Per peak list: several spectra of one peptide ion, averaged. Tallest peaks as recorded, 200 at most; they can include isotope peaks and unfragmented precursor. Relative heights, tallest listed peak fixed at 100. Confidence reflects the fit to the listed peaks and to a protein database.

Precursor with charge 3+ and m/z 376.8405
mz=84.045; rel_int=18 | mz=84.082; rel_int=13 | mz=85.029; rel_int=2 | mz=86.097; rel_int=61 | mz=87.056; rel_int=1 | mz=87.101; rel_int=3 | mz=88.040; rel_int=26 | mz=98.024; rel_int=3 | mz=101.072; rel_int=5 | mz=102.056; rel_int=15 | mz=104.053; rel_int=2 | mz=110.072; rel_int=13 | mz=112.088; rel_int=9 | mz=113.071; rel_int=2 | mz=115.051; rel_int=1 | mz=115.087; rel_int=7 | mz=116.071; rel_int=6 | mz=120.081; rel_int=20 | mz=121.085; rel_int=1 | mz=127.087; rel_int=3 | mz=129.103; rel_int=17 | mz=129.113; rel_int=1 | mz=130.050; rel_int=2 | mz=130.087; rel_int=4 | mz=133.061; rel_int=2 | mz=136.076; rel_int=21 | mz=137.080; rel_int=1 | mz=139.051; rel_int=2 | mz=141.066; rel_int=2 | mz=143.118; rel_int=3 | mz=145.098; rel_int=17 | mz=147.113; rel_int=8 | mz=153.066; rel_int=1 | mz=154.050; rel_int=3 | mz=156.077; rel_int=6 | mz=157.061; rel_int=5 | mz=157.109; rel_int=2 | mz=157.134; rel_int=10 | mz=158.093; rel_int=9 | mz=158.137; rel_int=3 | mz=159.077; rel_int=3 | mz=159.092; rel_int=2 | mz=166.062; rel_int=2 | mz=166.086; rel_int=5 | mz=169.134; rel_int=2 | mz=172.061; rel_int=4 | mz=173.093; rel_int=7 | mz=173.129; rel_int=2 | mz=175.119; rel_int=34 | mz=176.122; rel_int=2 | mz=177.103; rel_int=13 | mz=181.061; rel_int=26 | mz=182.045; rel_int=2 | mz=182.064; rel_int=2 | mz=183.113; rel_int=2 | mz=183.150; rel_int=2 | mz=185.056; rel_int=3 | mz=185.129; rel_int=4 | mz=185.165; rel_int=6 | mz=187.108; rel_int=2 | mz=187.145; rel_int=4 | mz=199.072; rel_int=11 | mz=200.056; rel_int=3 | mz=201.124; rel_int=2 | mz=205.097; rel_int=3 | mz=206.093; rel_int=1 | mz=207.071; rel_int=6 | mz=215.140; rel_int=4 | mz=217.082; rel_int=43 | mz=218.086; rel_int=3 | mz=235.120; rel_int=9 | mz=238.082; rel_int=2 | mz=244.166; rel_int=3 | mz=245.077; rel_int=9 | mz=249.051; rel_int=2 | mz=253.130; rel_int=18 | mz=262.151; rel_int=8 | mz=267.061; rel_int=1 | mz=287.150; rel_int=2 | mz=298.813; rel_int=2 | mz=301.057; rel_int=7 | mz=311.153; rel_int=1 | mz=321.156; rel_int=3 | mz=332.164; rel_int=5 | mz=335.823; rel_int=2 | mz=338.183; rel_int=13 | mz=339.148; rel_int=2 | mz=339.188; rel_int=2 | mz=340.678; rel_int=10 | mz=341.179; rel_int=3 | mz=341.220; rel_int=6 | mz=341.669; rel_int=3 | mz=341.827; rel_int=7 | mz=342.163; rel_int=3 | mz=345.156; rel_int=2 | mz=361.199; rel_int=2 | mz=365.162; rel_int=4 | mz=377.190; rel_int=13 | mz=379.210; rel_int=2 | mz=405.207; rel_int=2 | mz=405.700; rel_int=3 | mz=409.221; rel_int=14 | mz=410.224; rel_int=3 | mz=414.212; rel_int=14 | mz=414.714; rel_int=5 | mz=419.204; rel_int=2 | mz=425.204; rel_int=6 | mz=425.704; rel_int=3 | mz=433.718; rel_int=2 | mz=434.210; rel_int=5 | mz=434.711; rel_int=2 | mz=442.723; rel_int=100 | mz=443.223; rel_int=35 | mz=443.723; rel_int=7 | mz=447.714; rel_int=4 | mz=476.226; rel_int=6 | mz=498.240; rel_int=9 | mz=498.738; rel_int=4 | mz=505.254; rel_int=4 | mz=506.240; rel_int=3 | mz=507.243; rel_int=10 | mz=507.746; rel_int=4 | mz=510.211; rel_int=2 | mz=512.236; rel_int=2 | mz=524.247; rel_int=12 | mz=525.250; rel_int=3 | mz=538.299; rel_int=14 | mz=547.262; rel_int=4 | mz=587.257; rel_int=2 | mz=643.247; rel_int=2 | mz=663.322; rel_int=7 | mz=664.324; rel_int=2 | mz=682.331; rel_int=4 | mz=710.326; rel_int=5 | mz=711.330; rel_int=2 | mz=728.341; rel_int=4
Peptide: DEGFRDAYR
Match confidence: very high
Lower-ranked matches: none close
PTMs: none
Formula: C48H69N15O17
Monoisotopic mass: 1127.4996 Da
Intensity explained: 53%
Bonds covered: 8 of 8
Peak assignments: y1 (175.12), y2 (338.18), y3 (409.22), y4 (524.25), y5²⁺ (340.68), y6²⁺ (414.21), y7²⁺ (442.72), y8²⁺ (507.24), b2 (245.08), y1-H2O (157.11), y1-NH3 (158.09), y2-NH3 (321.16), y4-H2O (506.24), y5-NH3 (663.32), y5-NH3²⁺ (332.16), y6-H2O²⁺ (405.21), y6-NH3²⁺ (405.70), y7-H2O²⁺ (433.72), y7-NH3²⁺ (434.21), y8-H2O²⁺ (498.24), b5-H2O (587.26), a1 (88.04), a2 (217.08), internal GF-CO (177.10), internal GF (205.10), internal GFR (361.20), internal FRD (419.20), internal GFRD (476.23), imm E-H2O (84.05), imm E (102.06), imm R-NH3 (112.09), imm F (120.08), imm R (129.11), imm Y (136.08), imm F M+1 (121.09), imm Y M+1 (137.08), y1 M+1 (176.12), a2 M+1 (218.09), y2 M+1 (339.19), y5²⁺ M+1 (341.18), y3 M+1 (410.22), y6²⁺ M+1 (414.71), y7-NH3²⁺ M+1 (434.71), y7²⁺ M+1 (443.22), y7²⁺ M+2 (443.72), y8-H2O²⁺ M+1 (498.74), y8²⁺ M+1 (507.75), y4 M+1 (525.25), y5-NH3 M+1 (664.32)

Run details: The sample material stems from Escherichia coli. The fragmentation method was HCD.